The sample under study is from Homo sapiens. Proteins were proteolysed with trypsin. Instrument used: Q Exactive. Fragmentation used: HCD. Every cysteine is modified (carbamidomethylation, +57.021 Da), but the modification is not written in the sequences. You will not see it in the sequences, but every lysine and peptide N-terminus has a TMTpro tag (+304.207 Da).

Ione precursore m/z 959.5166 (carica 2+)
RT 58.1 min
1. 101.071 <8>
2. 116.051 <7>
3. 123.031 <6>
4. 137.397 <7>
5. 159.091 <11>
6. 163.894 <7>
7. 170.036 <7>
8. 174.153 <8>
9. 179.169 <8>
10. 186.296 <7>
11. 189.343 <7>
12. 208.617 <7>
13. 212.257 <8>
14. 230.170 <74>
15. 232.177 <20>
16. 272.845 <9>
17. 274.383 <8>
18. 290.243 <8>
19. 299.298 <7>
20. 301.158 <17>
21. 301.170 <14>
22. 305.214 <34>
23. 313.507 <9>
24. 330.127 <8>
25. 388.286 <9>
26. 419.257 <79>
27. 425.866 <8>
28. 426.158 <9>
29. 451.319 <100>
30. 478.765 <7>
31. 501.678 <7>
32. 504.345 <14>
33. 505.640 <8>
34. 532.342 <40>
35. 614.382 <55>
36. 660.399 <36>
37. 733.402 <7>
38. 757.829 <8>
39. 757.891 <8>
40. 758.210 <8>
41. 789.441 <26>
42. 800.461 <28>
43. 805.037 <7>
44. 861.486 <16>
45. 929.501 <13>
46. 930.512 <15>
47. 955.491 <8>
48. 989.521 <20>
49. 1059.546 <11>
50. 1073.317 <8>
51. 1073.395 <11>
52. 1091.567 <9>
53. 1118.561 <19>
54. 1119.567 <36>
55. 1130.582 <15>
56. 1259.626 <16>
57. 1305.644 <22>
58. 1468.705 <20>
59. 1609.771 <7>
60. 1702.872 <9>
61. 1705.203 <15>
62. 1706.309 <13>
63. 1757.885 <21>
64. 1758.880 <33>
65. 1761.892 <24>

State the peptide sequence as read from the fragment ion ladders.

A precursor at m/z 959.5166 with charge 2+ means a neutral mass of 1917.019 Da.

y series read C-terminus first; origin at water plus a proton (19.018):
y1 451.319: +432.301 = K(+304.21)
y2 614.382: +163.063 = Y
y3 800.461: +186.079 = W
y4 929.501: +129.040 = E
Step from the last y ion to MH+: 988.52 = a gap, not read here

We read the b series from the N-terminus, starting from a proton (1.007):
b1 419.257: +418.250 = N with the terminal +304.21
b2 532.342: +113.085 = L/I
b3 660.399: +128.057 = Q
b4 789.441: +129.042 = E
b6 989.521: +200.080 = possibly A + E
b7 1118.561: +129.040 = E
Subtracting water and the last b ion from MH+: 781.45 = a gap, not read here

Combined: NLQE(200.080 Da)EWYK. These steps give only the mass of each gap. L is written for L/I.

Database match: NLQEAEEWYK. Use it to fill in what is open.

200.080: AE, 200.080 by calculation
The whole peptide comes to 1917.013 Da, against 1917.019 measured.

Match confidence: almost certain, 99%
Marked peaks:
immonium Q: 101.07
immonium W: 159.09
whole tag: 305.21
int EAE: 330.13
b1: 419.26
y1: 451.32
a2: 504.35
b2: 532.34
y2: 614.38
b3: 660.40
b4: 789.44
y3: 800.46
y4: 929.50
y4 isotope: 930.51
b6: 989.52
b7: 1118.56